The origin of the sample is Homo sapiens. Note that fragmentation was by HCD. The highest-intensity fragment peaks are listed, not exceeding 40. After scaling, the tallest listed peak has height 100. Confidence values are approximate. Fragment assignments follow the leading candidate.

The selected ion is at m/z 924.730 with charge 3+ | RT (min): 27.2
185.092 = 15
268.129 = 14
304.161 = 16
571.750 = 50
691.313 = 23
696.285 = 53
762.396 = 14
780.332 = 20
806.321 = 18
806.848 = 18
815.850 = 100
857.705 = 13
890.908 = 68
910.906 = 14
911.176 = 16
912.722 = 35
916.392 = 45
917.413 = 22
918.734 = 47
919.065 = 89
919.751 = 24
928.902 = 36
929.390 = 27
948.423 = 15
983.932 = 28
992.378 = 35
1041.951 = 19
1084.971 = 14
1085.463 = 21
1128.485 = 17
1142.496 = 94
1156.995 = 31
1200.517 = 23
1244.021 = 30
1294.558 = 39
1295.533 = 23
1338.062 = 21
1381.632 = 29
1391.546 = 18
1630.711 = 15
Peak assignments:
| m/z | ion |
|---|---|
| 304.161 | y2+ +ER |
| 916.392 | y7+ |
| 1142.496 | y9+ +PE |
| 571.750 | y9++ |
| 1381.632 | y12+ +PAA |
| 691.313 | y12++ |
| 890.908 | y15++ +QRD |
| 948.423 | y16++ +D |
| 983.932 | y17++ +A |
| 1084.971 | y19++ +SD |
| 1128.485 | y20++ +S |
| 1156.995 | y21++ +G |
| 1200.517 | y22++ +S |
| 1244.021 | y23++ +S |
| 1294.558 | y24++ +T |
| 1338.062 | y25++ +S |
| 185.092 | b2+ +PS |
| 806.321 | b9+ |
| 992.378 | b11+ +AD |
| 1391.546 | b14+ +QRD |
| 696.285 | b14++ |
| 780.332 | b16++ +PA |
| 1630.711 | b17+ +A |
| 815.850 | b17++ |
| 928.902 | b19++ +PE |
| 1041.951 | b21++ +PE |
| 268.129 | b3-H2O+ |
| 806.848 | b17-H2O++ |
| 918.734 | parent-H2O+++ |
| 919.065 | parent-NH3+++ |
| 1085.463 | y19++ iso1 |
Peptide matches:
- PSTSSGSSDADQRDPAAPEPEEQEER, secure, 99%
Molecular formula: C109H170N34O51; Bonds covered: 16 of 25; Protein's organism: Homo sapiens; Observed mass: 2771.168 Da; Residues whose order the peaks leave open: S8-D9, Q12-D14, P15-A16, P18-E19, P20-E21, E22-E24, E25-R26